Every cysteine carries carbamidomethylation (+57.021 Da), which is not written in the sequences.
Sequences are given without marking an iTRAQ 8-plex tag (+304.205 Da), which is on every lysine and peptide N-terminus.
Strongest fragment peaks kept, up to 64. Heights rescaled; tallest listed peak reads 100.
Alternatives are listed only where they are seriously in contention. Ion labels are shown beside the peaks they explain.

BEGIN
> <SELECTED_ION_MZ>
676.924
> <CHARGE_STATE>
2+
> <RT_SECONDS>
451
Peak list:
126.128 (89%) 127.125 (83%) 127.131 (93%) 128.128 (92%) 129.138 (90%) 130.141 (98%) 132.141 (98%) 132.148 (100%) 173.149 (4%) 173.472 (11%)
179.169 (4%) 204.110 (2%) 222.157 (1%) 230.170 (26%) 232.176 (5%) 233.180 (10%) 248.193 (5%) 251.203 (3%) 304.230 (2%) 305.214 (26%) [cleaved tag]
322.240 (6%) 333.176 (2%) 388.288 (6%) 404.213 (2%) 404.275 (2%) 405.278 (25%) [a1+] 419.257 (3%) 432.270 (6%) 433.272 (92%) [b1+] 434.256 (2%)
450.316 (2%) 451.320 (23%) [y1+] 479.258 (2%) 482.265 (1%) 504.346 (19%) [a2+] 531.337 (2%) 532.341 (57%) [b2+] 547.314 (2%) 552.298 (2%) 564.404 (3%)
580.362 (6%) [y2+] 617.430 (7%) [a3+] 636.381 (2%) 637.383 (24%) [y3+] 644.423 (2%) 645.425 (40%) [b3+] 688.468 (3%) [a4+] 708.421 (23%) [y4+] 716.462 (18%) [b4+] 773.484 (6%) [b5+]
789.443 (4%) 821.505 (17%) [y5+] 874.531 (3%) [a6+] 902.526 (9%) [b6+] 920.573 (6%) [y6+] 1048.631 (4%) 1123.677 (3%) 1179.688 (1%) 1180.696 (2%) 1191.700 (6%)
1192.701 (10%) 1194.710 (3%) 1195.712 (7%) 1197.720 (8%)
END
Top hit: QVLAGEK
Probability: 0.99
PTMs: only the fixed ones; Backbone bonds with an ion: 6 of 6; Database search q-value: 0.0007; From protein: Polyol phosphate phosphatase PYP1 (PYP1, P53981); Protein positions: 227-233; Protein's organism: Saccharomyces cerevisiae

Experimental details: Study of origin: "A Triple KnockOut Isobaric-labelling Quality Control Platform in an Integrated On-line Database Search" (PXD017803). The sample was sourced from Saccharomyces cerevisiae. Yeast digests labelled with TMTpro following the SL-TMT protocol; analysed on Orbitrap Fusion/Fusion Lumos by real-time search SPS-MS3 or high-resolution MS2. Protease used: trypsin. How were the ions fragmented? By HCD.